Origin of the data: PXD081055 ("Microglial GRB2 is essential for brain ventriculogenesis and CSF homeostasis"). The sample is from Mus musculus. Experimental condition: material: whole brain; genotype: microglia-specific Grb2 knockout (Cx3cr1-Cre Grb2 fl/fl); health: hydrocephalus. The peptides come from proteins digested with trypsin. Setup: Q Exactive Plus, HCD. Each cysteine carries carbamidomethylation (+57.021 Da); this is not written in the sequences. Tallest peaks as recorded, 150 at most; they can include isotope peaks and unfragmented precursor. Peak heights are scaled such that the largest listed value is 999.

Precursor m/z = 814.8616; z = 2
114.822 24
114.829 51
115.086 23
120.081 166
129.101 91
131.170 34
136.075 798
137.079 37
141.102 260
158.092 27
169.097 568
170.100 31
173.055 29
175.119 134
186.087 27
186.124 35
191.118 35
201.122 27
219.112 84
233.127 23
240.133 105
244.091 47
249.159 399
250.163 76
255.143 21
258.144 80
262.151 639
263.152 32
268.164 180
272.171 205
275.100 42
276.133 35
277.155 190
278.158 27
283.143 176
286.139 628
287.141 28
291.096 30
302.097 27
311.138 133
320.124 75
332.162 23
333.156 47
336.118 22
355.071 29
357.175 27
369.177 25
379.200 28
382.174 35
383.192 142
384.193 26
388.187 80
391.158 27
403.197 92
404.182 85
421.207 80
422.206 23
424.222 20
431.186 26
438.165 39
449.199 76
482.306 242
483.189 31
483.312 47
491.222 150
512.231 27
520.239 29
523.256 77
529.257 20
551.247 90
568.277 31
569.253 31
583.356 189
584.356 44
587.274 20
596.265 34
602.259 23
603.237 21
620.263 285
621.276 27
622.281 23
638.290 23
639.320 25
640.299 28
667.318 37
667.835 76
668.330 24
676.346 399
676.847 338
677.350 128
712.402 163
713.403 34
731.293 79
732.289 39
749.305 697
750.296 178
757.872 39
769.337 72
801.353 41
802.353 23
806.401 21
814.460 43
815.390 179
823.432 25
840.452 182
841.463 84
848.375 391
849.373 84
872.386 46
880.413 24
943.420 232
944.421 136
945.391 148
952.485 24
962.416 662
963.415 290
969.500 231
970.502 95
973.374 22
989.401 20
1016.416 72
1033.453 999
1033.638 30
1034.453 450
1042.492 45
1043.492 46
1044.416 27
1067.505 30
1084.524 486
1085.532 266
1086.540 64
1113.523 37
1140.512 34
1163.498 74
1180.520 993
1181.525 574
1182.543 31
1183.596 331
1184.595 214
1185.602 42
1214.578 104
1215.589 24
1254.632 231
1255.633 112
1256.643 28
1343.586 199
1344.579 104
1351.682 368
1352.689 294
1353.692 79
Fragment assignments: 120.081 is F immonium; 136.075 is Y immonium; 137.079 is Y immonium isotope; 158.092 is y1-NH3; 173.055 is b2; 175.119 is y1; 186.087 is AN internal; 191.118 is FA-CO internal; 219.112 is FA internal; 244.091 is EN internal; 258.144 is a3; 262.151 is y2; 263.152 is y2 isotope; 283.143 is YF-CO internal; 286.139 is b3; 287.141 is b3 isotope; 311.138 is YF internal; 333.156 is FAN internal; 382.174 is YFA internal; 421.207 is a4; 422.206 is a4 isotope; 424.222 is LYF internal; 449.199 is b4; 491.222 is y4; 568.277 is a5; 596.265 is b5; 603.237 is y5-NH3; 620.263 is y5; 731.293 is y6-H2O; 749.305 is y6; 848.375 is y7; 849.373 is y7 isotope; 880.413 is b8; 945.391 is y8-NH3; 962.416 is y8; 963.415 is y8 isotope; 1033.453 is y9; 1034.453 is y9 isotope; 1163.498 is y10-NH3; 1180.520 is y10; 1181.525 is y10 isotope; 1343.586 is y11; 1344.579 is y11 isotope
Peptide: GDLYFANVEENDSR, probability 0.99
PTMs: none
Chemical formula: C69H101N19O27
Intensity explained: 49%
Backbone bonds with an ion: 11 of 13
Organism: Mus musculus
Neutral mass: 1627.709 Da
Probably co-isolated: LYPAVDEQETPLPR (2+), giving 272.171 is y2; 277.155 is b2; 482.306 is y4; 583.356 is y5; 712.402 is y6; 840.452 is y7; 969.500 is y8; 1084.524 is y9; 1183.596 is y10; 1254.632 is y11; 1351.682 is y12